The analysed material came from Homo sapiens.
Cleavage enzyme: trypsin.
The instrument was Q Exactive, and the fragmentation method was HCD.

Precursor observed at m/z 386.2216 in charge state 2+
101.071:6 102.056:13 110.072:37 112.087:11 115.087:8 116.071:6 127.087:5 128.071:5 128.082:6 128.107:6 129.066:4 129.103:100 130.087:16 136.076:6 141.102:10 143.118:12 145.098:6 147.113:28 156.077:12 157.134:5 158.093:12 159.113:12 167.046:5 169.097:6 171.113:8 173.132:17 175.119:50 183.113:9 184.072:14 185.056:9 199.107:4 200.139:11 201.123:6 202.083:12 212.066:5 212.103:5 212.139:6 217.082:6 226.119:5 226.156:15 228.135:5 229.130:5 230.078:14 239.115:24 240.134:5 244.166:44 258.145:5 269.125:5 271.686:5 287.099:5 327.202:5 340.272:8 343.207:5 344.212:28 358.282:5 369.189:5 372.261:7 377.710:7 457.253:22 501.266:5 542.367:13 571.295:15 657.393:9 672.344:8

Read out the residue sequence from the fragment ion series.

The precursor has m/z 386.2216 and charge 2+, which gives a neutral mass of 770.429 Da.

For the y series, read from the C-terminus and start from water plus a proton (19.018):
y1 147.113: +128.095 = K
y2 244.166: +97.053 = P
y3 372.261: +128.095 = K
y5 542.367: +170.106 = a gap consistent with A + V, or G + L/I
y6 657.393: +115.026 = D
Gap between the last y ion and the whole peptide (MH+): 114.04 = N

b ions, from the N-terminus, starting at a proton (1.007):
b2 230.078: +229.071 = a gap consistent with D + N
b3 287.099: +57.021 = G

From b 287.099, y 372.261 and the neutral mass: 113.08 = L/I

The matching sequence is NDGLKPK, which has a calculated mass of 770.429 Da. The ladders do not distinguish L from I.

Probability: 99%
Fragment ions:
mz,ion
129.103,y1-18
130.087,y1-17
147.113,y1
202.083,a2
212.066,b2-18
226.156,y2-18
230.078,b2
244.166,y2
271.686,y5^2
287.099,b3
372.261,y3
377.710,precursor-17^2
542.367,y5
657.393,y6